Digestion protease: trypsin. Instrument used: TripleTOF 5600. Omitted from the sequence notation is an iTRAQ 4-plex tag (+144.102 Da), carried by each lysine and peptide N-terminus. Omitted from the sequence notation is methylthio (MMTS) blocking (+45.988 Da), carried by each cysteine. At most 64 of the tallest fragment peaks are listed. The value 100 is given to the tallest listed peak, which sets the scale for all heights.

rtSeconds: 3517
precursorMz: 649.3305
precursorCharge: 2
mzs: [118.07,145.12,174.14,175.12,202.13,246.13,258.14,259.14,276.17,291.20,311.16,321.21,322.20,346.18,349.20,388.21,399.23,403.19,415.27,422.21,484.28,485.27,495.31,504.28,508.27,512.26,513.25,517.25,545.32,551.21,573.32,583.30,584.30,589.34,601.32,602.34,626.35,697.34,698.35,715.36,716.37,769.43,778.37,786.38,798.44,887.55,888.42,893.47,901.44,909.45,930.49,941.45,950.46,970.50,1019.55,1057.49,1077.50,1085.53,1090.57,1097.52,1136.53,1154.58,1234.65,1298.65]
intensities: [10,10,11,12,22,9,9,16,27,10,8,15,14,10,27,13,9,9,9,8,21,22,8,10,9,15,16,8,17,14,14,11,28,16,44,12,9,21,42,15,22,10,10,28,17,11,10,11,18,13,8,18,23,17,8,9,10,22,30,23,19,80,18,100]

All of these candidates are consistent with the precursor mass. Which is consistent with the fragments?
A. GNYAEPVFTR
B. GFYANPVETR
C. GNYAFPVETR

(B)

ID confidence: 99%
Interpreted peaks:
  175.12 y1
  259.14 y2-NH3
  276.17 y2
  321.21 a2
  349.20 b2
  484.28 a3
  504.28 y4
  512.26 b3
  583.30 b4
  584.30 y5-NH3
  697.34 b5
  698.35 y6-NH3
  715.36 y6
  893.47 b7